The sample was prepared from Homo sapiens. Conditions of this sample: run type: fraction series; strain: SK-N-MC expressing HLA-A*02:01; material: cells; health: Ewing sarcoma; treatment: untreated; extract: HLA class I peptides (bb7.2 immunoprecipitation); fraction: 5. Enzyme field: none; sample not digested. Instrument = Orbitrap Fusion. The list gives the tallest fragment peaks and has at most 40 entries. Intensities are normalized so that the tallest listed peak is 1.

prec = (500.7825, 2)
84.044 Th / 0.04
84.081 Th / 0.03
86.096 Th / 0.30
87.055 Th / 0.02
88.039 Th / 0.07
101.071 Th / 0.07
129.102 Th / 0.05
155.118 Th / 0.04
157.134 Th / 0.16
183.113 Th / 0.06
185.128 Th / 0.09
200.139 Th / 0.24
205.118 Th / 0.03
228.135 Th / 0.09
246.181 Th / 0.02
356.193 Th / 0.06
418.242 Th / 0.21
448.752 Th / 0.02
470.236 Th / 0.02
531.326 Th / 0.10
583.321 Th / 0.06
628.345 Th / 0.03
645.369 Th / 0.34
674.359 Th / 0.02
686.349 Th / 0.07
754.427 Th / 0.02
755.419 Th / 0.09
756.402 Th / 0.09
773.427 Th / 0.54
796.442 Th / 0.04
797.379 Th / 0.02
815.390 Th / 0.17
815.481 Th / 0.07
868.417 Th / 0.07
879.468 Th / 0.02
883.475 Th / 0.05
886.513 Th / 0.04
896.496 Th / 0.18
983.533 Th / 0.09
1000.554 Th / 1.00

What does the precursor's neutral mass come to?
The m/z less the proton mass (1.00728), all multiplied by 2, is 999.550 Da.

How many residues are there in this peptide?
Residue count: 9.

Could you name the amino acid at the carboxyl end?
Residue: valine (V).

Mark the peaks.
- parent, 1000.554
- y7, 773.427
- y6, 645.369
- Imm-L/I, 86.096
- a2, 200.139
- y4, 418.242
- y5, 531.326
- b2, 228.135
- y7-18, 755.419
- y7-17, 756.402
- Imm-Q, 101.071
- b3, 356.193
- b5, 583.321
- b8, 883.475
- Imm-Q-17, 84.044
- b7, 796.442
- y8, 886.513
- y2, 205.118
- y6-17, 628.345
- b4, 470.236
- a1, 87.055

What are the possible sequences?
NLQNIGRSV
Probability correct: 0.99

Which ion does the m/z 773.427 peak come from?
It is y7 at m/z 773.427: the last 7 residues (QNIGRSV), charge 1+.